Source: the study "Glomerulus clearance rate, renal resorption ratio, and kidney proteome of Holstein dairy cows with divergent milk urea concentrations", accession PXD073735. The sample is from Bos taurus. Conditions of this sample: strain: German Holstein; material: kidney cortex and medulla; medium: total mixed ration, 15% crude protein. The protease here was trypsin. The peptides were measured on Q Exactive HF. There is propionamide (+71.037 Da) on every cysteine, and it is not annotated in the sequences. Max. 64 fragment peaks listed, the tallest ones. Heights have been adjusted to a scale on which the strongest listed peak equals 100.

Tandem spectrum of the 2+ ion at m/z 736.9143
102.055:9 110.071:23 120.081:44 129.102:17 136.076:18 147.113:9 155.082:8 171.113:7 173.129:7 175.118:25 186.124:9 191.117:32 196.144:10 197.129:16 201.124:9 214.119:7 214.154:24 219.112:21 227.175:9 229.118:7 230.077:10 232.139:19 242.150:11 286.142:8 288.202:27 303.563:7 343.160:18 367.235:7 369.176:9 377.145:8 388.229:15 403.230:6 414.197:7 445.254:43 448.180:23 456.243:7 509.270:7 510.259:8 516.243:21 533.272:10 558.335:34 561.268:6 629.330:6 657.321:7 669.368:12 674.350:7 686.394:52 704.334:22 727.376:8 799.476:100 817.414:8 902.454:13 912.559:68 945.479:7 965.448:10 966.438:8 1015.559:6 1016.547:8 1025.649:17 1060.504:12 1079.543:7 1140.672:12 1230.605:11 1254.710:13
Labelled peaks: 175.118 = y1, 232.139 = y2, 388.229 = y4, 445.254 = y5, 558.335 = y6, 686.394 = y7, 799.476 = y8, 912.559 = y9, 1025.649 = y10, 1140.672 = y11, 1254.710 = y12, 219.112 = b2, 448.180 = b4, 561.268 = b5, 674.350 = b6, 669.368 = y7-NH3, 657.321 = b6-NH3, 191.117 = a2, 533.272 = a5, 171.113 = internal LG, 201.124 = internal DL-CO, 214.119 = internal GGV, 214.154 = internal LQ-CO, 227.175 = internal LL, 229.118 = internal DL, 230.077 = internal ND, 242.150 = internal LQ, 343.160 = internal NDL, 377.145 = internal FND, 456.243 = internal NDLL, 120.081 = imm. F
Interpretation: AFNDLLLQLGGVGR
Confidence in the match: fairly high, 90%
Other contenders: AFNDILLQLGGVGR, very low, 5%
I/L variants: identical fragment masses.
Molecular formula: C66H109N19O19 | Precursor error: -0.5 ppm | Matched intensity: 65% | Backbone bonds with an ion: 11 of 13 | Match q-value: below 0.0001 | Observed mass: 1471.814 Da